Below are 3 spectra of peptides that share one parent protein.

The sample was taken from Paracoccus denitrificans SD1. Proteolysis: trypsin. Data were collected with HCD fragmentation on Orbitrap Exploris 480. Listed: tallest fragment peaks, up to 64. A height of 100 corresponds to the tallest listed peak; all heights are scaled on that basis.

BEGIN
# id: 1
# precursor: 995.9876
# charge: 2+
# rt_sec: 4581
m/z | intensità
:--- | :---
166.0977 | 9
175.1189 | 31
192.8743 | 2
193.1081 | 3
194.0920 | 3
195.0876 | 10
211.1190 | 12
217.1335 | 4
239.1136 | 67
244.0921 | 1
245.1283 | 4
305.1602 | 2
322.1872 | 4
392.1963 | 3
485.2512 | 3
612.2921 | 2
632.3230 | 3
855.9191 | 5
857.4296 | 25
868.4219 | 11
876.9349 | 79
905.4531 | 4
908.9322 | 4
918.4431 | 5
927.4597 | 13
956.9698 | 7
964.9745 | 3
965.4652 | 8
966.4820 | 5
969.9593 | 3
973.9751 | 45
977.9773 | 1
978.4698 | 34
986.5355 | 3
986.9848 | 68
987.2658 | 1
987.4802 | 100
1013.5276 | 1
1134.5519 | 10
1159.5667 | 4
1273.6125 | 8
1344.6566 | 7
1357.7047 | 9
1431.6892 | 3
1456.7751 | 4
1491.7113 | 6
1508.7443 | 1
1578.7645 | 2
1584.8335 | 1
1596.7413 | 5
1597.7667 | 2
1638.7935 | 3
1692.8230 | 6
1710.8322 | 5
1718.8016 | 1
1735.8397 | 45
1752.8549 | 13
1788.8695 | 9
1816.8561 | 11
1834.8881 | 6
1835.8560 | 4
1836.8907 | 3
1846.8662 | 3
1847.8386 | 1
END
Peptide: HTPFFANYRPQFYFR
Estimated confidence: firm, 99%
Ion assignments:
precursor-NH3 2+	987.4802
y13 2+	876.9349
precursor-H2O 2+	986.9848
b2	239.1136
y13-NH3	1735.8397
y1	175.1189
y6	857.4296
y13	1752.8549
y14 2+	927.4597
a2	211.1190
y13-NH3 2+	868.4219
b14	1816.8561
b9	1134.5519
a14	1788.8695
y9-NH3	1273.6125
y10-NH3	1344.6566
y11-NH3	1491.7113
y8-NH3	1159.5667
y2	322.1872
PF internal	245.1283
PF-CO internal	217.1335
b14 2+	908.9322
y4	632.3230
y14-NH3	1836.8907
PFF internal	392.1963
y3	485.2512
y12-NH3	1638.7935
b5-H2O	612.2921
y2-NH3	305.1602
y11	1508.7443
y7	1013.5276

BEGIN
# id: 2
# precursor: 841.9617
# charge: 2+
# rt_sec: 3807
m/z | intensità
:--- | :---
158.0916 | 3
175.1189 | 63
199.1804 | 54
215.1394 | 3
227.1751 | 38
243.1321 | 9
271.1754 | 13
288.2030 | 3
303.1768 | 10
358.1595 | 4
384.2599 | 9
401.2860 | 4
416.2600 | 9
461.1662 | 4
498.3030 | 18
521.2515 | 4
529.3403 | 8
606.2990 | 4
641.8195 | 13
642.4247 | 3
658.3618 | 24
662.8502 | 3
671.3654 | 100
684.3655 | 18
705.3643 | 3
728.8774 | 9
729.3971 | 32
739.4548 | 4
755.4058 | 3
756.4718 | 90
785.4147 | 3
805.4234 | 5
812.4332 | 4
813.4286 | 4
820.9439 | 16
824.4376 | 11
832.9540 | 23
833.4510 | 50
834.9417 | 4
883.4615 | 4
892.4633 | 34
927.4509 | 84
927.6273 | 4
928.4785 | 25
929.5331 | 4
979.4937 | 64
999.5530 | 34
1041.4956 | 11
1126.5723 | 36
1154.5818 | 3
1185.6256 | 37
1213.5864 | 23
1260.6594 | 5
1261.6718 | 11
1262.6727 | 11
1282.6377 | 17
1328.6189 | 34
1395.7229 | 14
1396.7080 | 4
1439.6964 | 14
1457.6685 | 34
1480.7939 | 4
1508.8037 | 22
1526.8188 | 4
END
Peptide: LLDRGEAGDNIGALLR
Estimated confidence: firm, 99%
Ion assignments:
y13 2+	671.3654
y7	756.4718
b9	927.4509
y1	175.1189
a2	199.1804
precursor-NH3 2+	833.4510
b2	227.1751
y12	1185.6256
y10	999.5530
precursor-H2O 2+	832.9540
b15	1508.8037
b4	498.3030
b6	684.3655
b13	1282.6377
b14	1395.7229
y2-NH3	271.1754
b13 2+	641.8195
b10	1041.4956
y14 2+	728.8774
y3-NH3	384.2599
y5	529.3403
b12 2+	606.2990
b10 2+	521.2515
y3	401.2860
y1-NH3	158.0916
y2	288.2030
b11	1154.5818
y6	642.4247
y15 2+	785.4147
b7	755.4058
y13-NH3 2+	662.8502
Likely also present: LLEDSFSYANQLGAR/2 at m/z 842.42, with y3 303.1768, y4 416.2600, y6 658.3618, y7 729.3971, y8 892.4633, y9 979.4937, y11 1213.5864, y12 1328.6189, y13 1457.6685

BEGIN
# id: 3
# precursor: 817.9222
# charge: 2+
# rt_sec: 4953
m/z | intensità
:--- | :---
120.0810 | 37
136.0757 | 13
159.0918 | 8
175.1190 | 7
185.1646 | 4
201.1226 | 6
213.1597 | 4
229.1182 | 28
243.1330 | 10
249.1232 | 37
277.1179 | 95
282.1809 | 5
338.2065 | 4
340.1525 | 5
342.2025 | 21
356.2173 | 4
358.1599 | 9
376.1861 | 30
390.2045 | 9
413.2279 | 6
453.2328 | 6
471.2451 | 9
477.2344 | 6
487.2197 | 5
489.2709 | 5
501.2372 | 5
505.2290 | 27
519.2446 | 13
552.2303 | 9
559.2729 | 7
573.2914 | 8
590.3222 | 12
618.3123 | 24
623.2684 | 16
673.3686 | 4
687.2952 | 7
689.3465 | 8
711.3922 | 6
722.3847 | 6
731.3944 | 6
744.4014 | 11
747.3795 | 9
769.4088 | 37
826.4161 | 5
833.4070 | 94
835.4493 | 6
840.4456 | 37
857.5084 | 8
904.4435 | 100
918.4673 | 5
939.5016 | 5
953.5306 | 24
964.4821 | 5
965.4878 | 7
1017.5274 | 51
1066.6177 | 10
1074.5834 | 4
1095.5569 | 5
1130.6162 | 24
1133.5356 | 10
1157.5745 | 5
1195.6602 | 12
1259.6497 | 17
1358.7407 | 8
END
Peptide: FEVELIAPIAM(ox)EEK
Estimated confidence: firm, 99%
Ion assignments:
y8	904.4435
b2	277.1179
y7	833.4070
y9	1017.5274
y8-CH4SO	840.4456
imm(F)	120.0810
y7-CH4SO	769.4088
a2	249.1232
b3	376.1861
EV internal	229.1182
b4	505.2290
y10	1130.6162
y9-CH4SO	953.5306
b5	618.3123
VEL internal	342.2025
y11	1259.6497
y5	623.2684
y11-CH4SO	1195.6602
a5	590.3222
EL internal	243.1330
y10-CH4SO	1066.6177
y4	552.2303
EVE internal	358.1599
EVEL internal	471.2451
y5-CH4SO	559.2729
a4	477.2344
EV-CO internal	201.1226
b6	731.3944
EVE-H2O internal	340.1525
IAP internal	282.1809
b4-H2O	487.2197
ELI internal	356.2173
ELI-H2O internal	338.2065

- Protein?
  Elongation factor Tu (tuf1, A1B002).

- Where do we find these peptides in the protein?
  LLDRGEAGDNIGALLR (262-277), HTPFFANYRPQFYFR (317-331), FEVELIAPIAMEEK (356-369).

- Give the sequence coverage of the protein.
  45 of 391 residues covered (12%).